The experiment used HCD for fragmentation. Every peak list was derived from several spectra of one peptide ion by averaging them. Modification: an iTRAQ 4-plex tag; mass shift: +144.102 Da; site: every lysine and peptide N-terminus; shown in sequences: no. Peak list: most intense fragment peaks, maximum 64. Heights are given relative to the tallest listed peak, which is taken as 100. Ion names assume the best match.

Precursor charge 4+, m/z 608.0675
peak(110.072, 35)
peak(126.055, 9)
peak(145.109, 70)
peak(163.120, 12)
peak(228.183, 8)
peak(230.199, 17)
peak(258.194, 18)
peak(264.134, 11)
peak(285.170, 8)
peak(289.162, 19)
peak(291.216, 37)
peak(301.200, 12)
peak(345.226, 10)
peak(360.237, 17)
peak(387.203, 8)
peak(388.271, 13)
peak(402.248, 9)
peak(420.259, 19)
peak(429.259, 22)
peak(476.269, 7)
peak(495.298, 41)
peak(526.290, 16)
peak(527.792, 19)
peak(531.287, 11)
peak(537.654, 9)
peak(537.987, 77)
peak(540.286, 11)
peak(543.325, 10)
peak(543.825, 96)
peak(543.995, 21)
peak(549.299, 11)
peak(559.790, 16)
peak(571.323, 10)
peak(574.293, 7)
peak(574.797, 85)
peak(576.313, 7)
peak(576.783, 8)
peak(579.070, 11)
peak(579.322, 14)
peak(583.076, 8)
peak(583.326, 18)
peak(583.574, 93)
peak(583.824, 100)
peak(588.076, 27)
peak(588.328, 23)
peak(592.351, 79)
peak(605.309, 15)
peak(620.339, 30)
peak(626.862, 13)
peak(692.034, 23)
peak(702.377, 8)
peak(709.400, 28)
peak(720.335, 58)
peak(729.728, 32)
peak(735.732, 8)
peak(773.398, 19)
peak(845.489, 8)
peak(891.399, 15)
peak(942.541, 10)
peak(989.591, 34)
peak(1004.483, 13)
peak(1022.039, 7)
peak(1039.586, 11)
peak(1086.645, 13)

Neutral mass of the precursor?
Using (m/z − 1.00728) × 4, the mass is 2428.241 Da.

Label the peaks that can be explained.
| m/z | ion |
|---|---|
| 291.216 | y1 +K |
| 420.259 | y2 +E |
| 549.299 | y3 +E |
| 620.339 | y4 +A |
| 989.591 | y6 +PK |
| 495.298 | y6²⁺ |
| 1086.645 | y7 +P |
| 543.825 | y7²⁺ |
| 592.351 | y8²⁺ +P |
| 258.194 | b1 +L |
| 345.226 | b2 +S |
| 476.269 | b3 +M |
| 605.309 | b4 +E |
| 720.335 | b5 +D |
| 540.286 | b7²⁺ +SK |
| 402.248 | y2-H2O |
| 531.287 | y3-H2O |
| 626.862 | y9-H3PO4²⁺ |
| 574.797 | b8-H3PO4²⁺ |
| 230.199 | a1 |
| 583.574 | prec-H3PO4⁴⁺ |
| 360.237 | SK internal |
| 145.109 | whole tag |
| 583.824 | prec-H3PO4⁴⁺ iso1 |

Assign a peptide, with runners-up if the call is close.
LSMEDSKS[+79.9663]PPPKAEEK
Certainty: 0.99